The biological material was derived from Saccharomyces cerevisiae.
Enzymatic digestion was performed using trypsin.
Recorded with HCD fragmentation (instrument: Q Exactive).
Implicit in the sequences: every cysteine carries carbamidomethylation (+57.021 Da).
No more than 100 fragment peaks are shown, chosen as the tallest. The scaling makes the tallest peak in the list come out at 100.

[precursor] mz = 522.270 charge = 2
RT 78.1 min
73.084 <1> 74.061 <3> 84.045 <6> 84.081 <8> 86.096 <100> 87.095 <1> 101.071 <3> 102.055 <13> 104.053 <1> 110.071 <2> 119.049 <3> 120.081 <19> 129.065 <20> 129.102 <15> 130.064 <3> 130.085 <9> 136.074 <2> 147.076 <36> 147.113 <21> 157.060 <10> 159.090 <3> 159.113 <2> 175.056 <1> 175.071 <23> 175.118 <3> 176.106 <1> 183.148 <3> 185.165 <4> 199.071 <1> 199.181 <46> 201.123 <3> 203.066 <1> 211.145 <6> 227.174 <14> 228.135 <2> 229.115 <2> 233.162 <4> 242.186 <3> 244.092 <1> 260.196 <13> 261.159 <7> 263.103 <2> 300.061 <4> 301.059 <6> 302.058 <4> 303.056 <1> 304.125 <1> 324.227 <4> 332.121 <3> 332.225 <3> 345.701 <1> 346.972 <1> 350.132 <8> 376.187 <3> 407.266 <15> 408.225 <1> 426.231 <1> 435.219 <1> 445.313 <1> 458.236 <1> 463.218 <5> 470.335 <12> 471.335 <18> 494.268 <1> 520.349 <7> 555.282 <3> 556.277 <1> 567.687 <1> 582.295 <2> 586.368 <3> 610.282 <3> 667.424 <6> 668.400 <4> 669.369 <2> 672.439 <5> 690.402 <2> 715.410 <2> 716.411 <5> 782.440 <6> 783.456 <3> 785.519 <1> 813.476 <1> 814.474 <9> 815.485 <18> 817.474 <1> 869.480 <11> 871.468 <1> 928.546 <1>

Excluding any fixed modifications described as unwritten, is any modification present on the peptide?
Negative.

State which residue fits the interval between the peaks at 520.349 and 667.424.
With a residue mass of 147.068, phenylalanine (F) matches the gap of 147.075.

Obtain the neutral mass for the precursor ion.
1042.525 Da, i.e. (m/z − 1.00728) × 2.

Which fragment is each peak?
y1 +K 147.113, y2 +L 260.196, y3 +F 407.266, y4 +I 520.349, y5 +F 667.424, y6 +D 782.440, y7 +S 869.480, b2 +SS 175.071, y1-H2O 129.102, y1-NH3 130.085, y2-H2O 242.186, y7-H2O²⁺ 426.231, b2-H2O 157.060, b3-H2O 244.092, a2 147.076, int. SD 203.066, int. FI 261.159, int. DF 263.103, int. SDF-H2O 332.121, int. SDF 350.132, int. DFI 376.187, int. FIF 408.225, int. SDFI 463.218, imm K-NH3 84.081, imm L/I 86.096, imm F 120.081

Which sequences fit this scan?
SSSDFIFLK 90%